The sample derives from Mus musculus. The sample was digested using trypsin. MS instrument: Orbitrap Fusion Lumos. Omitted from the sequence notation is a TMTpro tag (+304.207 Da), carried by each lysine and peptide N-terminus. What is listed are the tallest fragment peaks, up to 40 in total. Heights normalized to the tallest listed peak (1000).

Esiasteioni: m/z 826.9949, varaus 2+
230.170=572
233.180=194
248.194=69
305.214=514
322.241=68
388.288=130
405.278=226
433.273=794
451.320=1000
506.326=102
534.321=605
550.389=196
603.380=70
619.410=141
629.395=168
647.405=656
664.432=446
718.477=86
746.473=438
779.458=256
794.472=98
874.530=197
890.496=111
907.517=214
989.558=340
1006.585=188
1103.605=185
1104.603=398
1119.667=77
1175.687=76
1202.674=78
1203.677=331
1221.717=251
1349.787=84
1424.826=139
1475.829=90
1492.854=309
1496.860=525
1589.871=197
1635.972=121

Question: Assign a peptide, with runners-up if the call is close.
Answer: QTLVQDNVK 0.99

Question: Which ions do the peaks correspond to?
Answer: {"tag ion": 305.214, "a1": 405.278, "b1": 433.273, "y1": 451.320, "a2": 506.326, "b2": 534.321, "y2": 550.389, "a3": 619.410, "b3-H2O": 629.395, "b3": 647.405, "y3": 664.432, "a4": 718.477, "b4": 746.473, "y4": 779.458, "b5": 874.530, "y5-NH3": 890.496, "y5": 907.517, "b6": 989.558, "y6": 1006.585, "b7": 1103.605, "y7": 1119.667, "b8": 1202.674}

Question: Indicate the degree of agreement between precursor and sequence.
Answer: Theory gives m/z 826.9950; the error is then -0.1 ppm.

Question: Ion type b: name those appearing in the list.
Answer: b1, b2, b3, b4, b5, b6, b7 and b8.

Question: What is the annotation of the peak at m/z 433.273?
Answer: The signal at m/z 433.273 is annotated b1: the first residue (Q), charge 1+.

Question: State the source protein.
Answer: Aquaporin-1 (Aqp1, Q02013), residues 43 to 51.